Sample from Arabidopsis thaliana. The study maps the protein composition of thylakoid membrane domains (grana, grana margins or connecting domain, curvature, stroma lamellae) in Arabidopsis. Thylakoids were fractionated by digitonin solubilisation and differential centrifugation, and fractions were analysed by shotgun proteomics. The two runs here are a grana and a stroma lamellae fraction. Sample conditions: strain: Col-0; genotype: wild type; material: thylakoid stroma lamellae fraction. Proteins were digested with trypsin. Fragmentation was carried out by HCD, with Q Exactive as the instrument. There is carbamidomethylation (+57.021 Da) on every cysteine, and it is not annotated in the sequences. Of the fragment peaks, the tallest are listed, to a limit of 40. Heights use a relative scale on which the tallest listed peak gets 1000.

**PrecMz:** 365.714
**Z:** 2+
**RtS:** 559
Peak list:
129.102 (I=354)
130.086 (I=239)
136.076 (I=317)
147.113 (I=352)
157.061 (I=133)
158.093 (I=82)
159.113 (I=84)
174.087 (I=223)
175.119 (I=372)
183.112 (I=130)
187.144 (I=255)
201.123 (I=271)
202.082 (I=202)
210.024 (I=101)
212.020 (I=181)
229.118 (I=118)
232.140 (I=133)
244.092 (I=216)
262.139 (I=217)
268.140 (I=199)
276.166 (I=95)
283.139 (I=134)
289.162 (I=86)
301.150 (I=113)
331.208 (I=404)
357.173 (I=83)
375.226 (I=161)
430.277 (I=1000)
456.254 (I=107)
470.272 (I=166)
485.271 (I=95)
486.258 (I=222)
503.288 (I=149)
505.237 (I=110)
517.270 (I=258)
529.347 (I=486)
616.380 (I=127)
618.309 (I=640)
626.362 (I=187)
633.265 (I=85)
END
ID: NSVVVGR (prob. 0.99)
Monoisotopic mass: 729.4133 Da; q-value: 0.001; Residues the ladder does not order: none
Annotated peaks: y4 (430.277); y5 (529.347); y3 (331.208); y1 (175.119); a2 (174.087); b2 (202.082); b3-H2O (283.139); y2 (232.140); y6 (616.380); b3 (301.150); y1-NH3 (158.093)